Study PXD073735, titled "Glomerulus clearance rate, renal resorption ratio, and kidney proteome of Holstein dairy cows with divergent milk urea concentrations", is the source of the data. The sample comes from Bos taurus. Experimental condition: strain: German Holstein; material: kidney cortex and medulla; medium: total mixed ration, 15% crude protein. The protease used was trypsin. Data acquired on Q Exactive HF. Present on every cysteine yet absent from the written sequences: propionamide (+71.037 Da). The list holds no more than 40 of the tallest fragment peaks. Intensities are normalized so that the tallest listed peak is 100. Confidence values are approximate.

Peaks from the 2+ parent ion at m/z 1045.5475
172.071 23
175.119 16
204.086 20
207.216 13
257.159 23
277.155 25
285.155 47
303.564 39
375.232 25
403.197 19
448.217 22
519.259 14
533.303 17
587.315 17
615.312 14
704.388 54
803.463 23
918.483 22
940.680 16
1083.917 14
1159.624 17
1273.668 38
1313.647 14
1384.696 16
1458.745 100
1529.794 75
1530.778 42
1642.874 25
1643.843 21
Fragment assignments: y1 175.119; y3 375.232; y6 704.388; y7 803.463; y8 918.483; y10 1159.624; y11 1273.668; y13 1458.745; y14 1529.794; y15 1642.874; b2 172.071; b3 285.155; b4 448.217; y12-17 1384.696; b6-17 615.312; a3 257.159; int. IY 277.155
Candidate: GNIYLAGQNIQDVSLESLR
Reliability: almost certain, 99%
PTMs: none | Molecular formula: C90H148N26O31 | Mass error: +0.0 ppm | Bonds covered: 12 of 18 | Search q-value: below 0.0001 | Protein match: Iron-sulfur clusters transporter ABCB7, mitochondrial (ABCB7, E1BPL3) | Measured neutral mass: 2089.080 Da